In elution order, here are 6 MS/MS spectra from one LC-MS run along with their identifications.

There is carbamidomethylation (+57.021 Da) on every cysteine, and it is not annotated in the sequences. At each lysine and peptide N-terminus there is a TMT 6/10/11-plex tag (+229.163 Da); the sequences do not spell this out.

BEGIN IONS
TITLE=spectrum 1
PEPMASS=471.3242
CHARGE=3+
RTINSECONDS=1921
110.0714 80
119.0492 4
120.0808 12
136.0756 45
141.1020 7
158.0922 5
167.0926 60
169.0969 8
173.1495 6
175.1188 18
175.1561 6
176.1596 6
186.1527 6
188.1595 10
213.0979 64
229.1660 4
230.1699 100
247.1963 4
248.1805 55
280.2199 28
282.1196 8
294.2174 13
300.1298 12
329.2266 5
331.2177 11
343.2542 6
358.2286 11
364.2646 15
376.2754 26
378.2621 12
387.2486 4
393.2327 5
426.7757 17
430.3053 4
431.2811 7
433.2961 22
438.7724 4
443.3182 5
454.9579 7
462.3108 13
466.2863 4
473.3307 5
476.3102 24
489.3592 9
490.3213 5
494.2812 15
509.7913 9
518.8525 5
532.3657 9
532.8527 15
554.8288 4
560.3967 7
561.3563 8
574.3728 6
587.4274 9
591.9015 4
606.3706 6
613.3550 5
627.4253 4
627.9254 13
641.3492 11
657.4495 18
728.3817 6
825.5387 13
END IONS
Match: KPAPALK
Match confidence: 0.90
Not ruled out: n/a
Mods: only the fixed ones | Precursor error: -1.7 ppm | Bonds covered: 5 of 6 | Species: Oreochromis niloticus
Explained peaks:
mz,ion
230.1699,intact tag
294.2174,b1^2
329.2266,y4^2
376.2754,y1
378.2621,b3^2
462.3108,b5^2
489.3592,y2
518.8525,b6^2
560.3967,y3
587.4274,b1
657.4495,y4
825.5387,y6

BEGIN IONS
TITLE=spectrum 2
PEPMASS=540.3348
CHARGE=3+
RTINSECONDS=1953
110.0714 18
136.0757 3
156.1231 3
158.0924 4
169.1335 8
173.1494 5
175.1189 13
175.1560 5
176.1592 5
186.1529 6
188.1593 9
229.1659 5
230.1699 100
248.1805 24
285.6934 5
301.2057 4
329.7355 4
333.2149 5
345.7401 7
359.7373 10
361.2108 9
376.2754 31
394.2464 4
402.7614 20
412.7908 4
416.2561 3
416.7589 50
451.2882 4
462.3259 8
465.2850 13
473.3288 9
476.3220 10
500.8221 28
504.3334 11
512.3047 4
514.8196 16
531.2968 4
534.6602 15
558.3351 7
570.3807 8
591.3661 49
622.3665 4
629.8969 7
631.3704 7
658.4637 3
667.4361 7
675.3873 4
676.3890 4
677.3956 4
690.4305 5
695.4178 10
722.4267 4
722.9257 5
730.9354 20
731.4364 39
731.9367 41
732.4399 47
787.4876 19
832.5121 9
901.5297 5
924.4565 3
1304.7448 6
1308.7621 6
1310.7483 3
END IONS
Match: MKNPVSQK
Match confidence: 0.99
Not ruled out: n/a
Mods: only the fixed ones | Precursor error: -1.2 ppm | Bonds covered: 7 of 7
Explained peaks:
mz,ion
230.1699,intact tag
333.2149,a1
359.7373,b2^2
361.2108,b1
376.2754,y1
394.2464,y5^2
416.7589,b3^2
465.2850,b4^2
504.3334,y2
514.8196,b5^2
534.6602,p-NH3^3
558.3351,b6^2
591.3661,y3
622.3665,b7^2
629.8969,y7^2
690.4305,y4
787.4876,y5
832.5121,b3
901.5297,y6

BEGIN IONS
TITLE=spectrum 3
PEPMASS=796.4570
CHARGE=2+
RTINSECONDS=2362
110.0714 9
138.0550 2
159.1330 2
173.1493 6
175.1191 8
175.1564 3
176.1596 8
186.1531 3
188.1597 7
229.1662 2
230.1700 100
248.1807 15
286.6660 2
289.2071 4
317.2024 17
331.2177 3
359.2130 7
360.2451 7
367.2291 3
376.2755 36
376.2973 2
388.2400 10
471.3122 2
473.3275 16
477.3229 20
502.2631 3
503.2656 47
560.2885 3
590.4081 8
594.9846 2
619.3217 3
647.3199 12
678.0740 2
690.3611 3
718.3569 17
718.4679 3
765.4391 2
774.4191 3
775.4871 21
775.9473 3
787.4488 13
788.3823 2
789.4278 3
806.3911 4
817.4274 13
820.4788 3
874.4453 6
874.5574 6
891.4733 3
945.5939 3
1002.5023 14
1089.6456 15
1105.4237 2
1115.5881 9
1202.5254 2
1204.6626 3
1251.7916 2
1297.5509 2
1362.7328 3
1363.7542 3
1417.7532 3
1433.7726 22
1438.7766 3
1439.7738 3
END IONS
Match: SADGSAVGQITK
Match confidence: 0.99
Not ruled out: n/a
Mods: only the fixed ones | Precursor error: +0.7 ppm | Bonds covered: 11 of 11 | Species: Oreochromis niloticus
Explained peaks:
mz,ion
230.1700,intact tag
289.2071,a1
317.2024,b1
360.2451,a2
376.2755,y1
388.2400,b2
477.3229,y2
503.2656,b3
560.2885,b4
590.4081,y3
619.3217,a5
647.3199,b5
690.3611,a6
718.3569,b6
718.4679,y4
775.4871,y5
787.4488,p-H2O^2
789.4278,a7
817.4274,b7
874.4453,b8
874.5574,y6
945.5939,y7
1002.5023,b9
1089.6456,y9
1115.5881,b10
1204.6626,y10

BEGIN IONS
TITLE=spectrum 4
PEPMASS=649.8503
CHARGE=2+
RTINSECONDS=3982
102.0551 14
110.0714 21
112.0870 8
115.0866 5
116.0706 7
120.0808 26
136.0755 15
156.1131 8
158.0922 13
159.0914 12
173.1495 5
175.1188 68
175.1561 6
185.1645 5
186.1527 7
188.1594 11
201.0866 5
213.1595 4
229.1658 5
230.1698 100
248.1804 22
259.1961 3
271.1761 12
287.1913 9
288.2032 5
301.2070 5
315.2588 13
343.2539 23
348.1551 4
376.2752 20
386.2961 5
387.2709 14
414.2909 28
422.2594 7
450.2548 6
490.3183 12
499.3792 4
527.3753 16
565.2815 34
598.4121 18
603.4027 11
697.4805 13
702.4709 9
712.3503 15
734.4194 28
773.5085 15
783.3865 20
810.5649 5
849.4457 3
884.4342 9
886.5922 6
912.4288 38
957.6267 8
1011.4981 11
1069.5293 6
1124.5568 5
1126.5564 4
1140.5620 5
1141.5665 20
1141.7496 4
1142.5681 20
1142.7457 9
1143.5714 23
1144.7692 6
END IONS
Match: GYDFAEVLR
Match confidence: 0.99
Not ruled out: n/a
Mods: only the fixed ones | Precursor error: -0.7 ppm | Bonds covered: 8 of 8 | Species: Oreochromis niloticus
Explained peaks:
mz,ion
102.0551,imm. E
112.0870,imm. R-NH3
120.0808,imm. F
136.0755,imm. Y
158.0922,y1-NH3
175.1188,y1
230.1698,intact tag
259.1961,a1
271.1761,y2-NH3
287.1913,b1
288.2032,y2
348.1551,int FAE
387.2709,y3
422.2594,a2
450.2548,b2
565.2815,b3
712.3503,b4
734.4194,y6
783.3865,b5
849.4457,y7
884.4342,a6
912.4288,b6
1011.4981,b7

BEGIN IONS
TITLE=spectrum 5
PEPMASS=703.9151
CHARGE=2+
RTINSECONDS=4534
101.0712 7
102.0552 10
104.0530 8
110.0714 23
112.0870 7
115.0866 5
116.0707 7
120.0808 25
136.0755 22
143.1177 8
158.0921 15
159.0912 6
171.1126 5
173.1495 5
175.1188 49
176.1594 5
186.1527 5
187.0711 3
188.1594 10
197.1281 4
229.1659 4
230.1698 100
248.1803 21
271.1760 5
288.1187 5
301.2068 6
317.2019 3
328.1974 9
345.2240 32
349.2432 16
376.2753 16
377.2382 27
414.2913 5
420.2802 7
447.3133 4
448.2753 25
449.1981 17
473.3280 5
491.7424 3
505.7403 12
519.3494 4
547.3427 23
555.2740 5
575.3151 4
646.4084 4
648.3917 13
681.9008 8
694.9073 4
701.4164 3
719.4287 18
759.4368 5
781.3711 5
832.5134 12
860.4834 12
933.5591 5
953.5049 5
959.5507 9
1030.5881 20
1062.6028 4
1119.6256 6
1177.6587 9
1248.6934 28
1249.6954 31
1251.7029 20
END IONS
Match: FAVTALTEGLR
Match confidence: 0.99
Not ruled out: n/a
Mods: only the fixed ones | Precursor error: +1.7 ppm | Bonds covered: 10 of 10
Explained peaks:
mz,ion
102.0552,imm. E
112.0870,imm. R-NH3
120.0808,imm. F
143.1177,int AV-CO
158.0921,y1-NH3
171.1126,int AV
175.1188,y1
187.0711,int EG
230.1698,intact tag
271.1760,y2-NH3
288.1187,int TEG
328.1974,y3-NH3
345.2240,y3
349.2432,a1
377.2382,b1
420.2802,a2
448.2753,b2
519.3494,a3
547.3427,b3
575.3151,y5
648.3917,b4
694.9073,p-H2O^2
701.4164,b5-H2O
719.4287,b5
759.4368,y7
832.5134,b6
860.4834,y8
933.5591,b7
959.5507,y9
1030.5881,y10
1062.6028,b8
1119.6256,b9

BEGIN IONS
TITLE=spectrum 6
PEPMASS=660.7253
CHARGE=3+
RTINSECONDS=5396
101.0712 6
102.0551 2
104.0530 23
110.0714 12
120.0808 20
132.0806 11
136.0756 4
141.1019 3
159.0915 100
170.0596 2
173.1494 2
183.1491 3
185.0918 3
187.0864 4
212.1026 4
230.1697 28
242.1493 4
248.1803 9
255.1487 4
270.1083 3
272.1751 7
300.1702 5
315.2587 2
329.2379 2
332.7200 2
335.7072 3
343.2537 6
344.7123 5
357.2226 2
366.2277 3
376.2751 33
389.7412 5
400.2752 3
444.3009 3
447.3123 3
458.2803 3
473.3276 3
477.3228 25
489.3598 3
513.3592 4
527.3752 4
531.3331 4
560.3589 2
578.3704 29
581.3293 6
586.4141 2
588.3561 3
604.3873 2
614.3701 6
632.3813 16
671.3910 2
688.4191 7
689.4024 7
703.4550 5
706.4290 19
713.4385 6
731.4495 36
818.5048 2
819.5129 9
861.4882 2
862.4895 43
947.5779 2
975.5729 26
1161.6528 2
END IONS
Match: LTSTVMLWLQTTK
Match confidence: 0.99
Not ruled out: n/a
Mods: only the fixed ones | Precursor error: +0.5 ppm | Bonds covered: 12 of 12 | Species: Oreochromis niloticus
Explained peaks:
mz,ion
101.0712,imm. Q
104.0530,imm. M
159.0915,imm. W
230.1697,intact tag
242.1493,int LQ
272.1751,int LW-CO
300.1702,int LW
315.2587,a1
343.2537,b1
344.7123,y4-H2O^2
376.2751,y1
444.3009,b2
477.3228,y2
531.3331,b3
560.3589,y3-H2O
578.3704,y3
604.3873,a4
614.3701,b4-H2O
632.3813,b4
688.4191,y4-H2O
689.4024,y4-NH3
703.4550,a5
706.4290,y4
713.4385,b5-H2O
731.4495,b5
819.5129,y5
862.4895,b6
947.5779,a7
975.5729,b7
1161.6528,b8

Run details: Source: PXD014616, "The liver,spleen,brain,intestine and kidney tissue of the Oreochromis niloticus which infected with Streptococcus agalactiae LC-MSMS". The sample was obtained from Oreochromis niloticus niloticus. Nile tilapia were infected with a virulent Streptococcus agalactiae strain (HN016) or its attenuated passage-derived strain (YM001), alongside uninfected controls, to study how the pathogen causes acute meningitis. Host tissues were analysed by TMT-labelled quantitative proteomics with high-pH peptide fractionation. Experimental condition: fraction: 10. Protein digestion was performed with trypsin. Run on Q Exactive, fragmented with HCD.